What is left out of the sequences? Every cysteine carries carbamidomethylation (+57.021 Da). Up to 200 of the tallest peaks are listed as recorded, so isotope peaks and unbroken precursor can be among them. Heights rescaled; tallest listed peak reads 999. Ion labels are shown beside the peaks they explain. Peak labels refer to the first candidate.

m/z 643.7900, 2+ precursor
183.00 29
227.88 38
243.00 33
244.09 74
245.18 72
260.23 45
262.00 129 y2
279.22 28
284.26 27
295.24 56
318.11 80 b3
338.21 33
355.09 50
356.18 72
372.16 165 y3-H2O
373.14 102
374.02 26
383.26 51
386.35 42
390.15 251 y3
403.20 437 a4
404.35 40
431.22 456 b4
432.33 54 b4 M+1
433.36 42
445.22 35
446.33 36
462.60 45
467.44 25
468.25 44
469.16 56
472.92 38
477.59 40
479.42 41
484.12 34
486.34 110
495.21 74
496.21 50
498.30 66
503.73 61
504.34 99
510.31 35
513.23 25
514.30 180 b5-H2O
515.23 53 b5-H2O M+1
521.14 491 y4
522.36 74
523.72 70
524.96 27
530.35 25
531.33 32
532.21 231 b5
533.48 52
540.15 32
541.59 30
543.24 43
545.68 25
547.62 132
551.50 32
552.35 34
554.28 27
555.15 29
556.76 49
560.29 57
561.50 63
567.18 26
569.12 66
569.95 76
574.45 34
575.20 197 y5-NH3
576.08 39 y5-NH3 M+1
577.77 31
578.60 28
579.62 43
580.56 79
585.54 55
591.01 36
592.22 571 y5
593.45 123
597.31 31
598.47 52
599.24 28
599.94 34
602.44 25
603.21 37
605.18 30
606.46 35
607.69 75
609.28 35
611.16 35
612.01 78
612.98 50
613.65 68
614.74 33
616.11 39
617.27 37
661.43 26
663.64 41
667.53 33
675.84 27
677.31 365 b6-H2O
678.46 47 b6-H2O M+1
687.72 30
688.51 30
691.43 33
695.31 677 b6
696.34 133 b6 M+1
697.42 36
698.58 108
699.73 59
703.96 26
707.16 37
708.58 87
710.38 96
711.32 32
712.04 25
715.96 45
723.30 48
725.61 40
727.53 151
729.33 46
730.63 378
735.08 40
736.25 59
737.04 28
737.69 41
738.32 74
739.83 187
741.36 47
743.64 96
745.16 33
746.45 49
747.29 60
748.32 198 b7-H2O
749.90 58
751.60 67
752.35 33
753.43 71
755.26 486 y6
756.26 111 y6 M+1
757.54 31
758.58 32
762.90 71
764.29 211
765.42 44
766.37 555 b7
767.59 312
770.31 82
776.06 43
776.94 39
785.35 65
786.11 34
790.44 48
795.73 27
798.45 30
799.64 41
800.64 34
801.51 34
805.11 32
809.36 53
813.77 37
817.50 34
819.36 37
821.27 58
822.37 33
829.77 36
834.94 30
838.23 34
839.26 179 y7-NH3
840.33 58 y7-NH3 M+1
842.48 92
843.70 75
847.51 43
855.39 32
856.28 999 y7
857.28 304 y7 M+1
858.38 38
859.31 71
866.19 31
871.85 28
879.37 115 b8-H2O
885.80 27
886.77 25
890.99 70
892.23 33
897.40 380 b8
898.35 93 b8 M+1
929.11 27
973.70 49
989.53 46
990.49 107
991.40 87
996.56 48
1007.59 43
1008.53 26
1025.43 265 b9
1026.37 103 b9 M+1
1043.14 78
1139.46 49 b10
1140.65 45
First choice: YGPITYAMQNE - 0.99
Formula: C57H83N13O19S
Calculated mass: 1285.5649 Da
Mass error: +0.4 ppm
Cleavages seen: 8 of 10
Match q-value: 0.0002
Neutral mass: 1285.565 Da
Order not fixed by the main ion series: Y1-P3

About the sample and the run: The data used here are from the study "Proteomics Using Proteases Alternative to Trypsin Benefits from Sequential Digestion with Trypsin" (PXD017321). The biological material was derived from Schizosaccharomyces pombe OY26. Cells lysed in RIPA with protease inhibitors, short in-gel run on 4-12% Bis-Tris gel, reduction/alkylation, in-gel digestion (AspN or GluC, 16 h), C18 StageTip desalting; nanoLC C18 110 min gradient, Orbitrap Elite, top-20 CID in ion trap. Conditions of this sample: strain: oy26; material: whole cell lysate; extract: in-gel digest with GluC. Enzyme used for proteolysis: Glu-C. Fragmentation by CID; spectra measured on LTQ Orbitrap Elite. Fragment m/z values are accurate only to about 0.5.